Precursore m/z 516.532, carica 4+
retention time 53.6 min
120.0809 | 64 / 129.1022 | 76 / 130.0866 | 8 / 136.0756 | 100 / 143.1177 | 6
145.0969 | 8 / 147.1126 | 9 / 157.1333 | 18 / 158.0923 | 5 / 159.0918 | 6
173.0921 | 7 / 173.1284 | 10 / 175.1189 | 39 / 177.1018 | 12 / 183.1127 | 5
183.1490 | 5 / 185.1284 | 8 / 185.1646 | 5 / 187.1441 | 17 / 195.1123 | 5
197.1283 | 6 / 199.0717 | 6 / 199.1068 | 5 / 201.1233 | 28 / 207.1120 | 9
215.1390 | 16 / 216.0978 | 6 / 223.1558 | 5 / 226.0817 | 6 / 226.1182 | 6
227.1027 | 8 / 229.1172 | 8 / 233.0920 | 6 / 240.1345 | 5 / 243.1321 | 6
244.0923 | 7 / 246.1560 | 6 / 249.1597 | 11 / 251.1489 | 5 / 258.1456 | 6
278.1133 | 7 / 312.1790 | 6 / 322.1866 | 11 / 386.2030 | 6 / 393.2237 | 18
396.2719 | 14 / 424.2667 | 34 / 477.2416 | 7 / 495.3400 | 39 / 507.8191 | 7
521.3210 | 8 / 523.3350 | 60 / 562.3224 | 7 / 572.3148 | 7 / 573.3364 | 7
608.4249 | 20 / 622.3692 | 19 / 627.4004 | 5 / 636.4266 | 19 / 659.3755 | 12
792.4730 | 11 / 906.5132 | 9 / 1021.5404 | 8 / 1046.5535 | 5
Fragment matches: 175.1189 [y1+ +R] | 322.1866 [y2+ +F] | 393.2237 [y3+ +A] | 521.3210 [y4+ +K] | 622.3692 [y5+ +T] | 792.4730 [y7+ +GL] | 906.5132 [y8+ +N] | 1021.5404 [y9+ +D] | 424.2667 [b4+] | 523.3350 [b5+ +V] | 636.4266 [b6+ +I] | 158.0923 [y1-NH3+] | 396.2719 [a4+] | 495.3400 [a5+] | 608.4249 [a6+] | 187.1441 [int(LT-CO)] | 197.1283 [int(LT-H2O)] | 215.1390 [int(LT)] | 216.0978 [int(NE-CO)] | 226.0817 [int(NE-H2O)] | 244.0923 [int(NE)] | 278.1133 [int(YN)] | 386.2030 [int(NGLT)] | 120.0809 [F immonium] | 136.0756 [Y immonium]
Likeliest peptide: RGPLVIYNEDNGLTKAFR
Conf.: near certain, 99%
Modified residues: none | Formula: C92H147N27O27 | Calculated monoisotopic mass: 2062.0960 Da | Share of listed intensity explained: 59% | Measured neutral mass: 2062.099 Da

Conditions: Digestion protease: trypsin. The fragmentation method was HCD, and the measurements were made on Q Exactive.